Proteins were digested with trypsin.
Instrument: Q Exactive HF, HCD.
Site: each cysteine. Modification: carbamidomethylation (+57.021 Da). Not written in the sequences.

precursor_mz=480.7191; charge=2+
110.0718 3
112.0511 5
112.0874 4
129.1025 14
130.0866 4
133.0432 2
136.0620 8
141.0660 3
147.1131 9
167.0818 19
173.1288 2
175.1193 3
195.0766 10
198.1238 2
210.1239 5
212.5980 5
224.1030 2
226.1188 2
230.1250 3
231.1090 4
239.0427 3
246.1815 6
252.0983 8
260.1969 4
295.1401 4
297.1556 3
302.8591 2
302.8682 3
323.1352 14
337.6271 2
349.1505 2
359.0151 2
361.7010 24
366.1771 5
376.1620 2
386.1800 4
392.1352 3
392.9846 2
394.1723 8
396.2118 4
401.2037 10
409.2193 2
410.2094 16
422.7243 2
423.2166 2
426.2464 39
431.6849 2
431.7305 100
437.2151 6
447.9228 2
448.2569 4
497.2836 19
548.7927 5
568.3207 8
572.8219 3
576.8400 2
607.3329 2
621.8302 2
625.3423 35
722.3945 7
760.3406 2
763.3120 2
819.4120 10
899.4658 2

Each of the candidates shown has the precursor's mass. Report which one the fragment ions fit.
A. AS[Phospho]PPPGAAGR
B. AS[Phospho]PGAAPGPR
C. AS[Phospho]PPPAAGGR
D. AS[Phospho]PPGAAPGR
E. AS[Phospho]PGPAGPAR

B: AS[Phospho]PGAAPGPR. The counts of b and y ions that match are 5 for A, 8 for B, 5 for C, 5 for D and 6 for E.

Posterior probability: 99%
Identified fragments: 112.09: immonium R-NH3, 141.07: b2-H3PO4, 175.12: y1, 226.12: int PGA, 239.04: b2, 295.14: b4-H3PO4, 297.16: int PGAA, 361.70: y8²⁺, 366.18: b5-H3PO4, 396.21: y9-H3PO4²⁺, 409.22: y4-NH3, 426.25: y4, 431.73: prec-H3PO4²⁺, 437.22: b6-H3PO4, 497.28: y5, 568.32: y6, 625.34: y7, 722.39: y8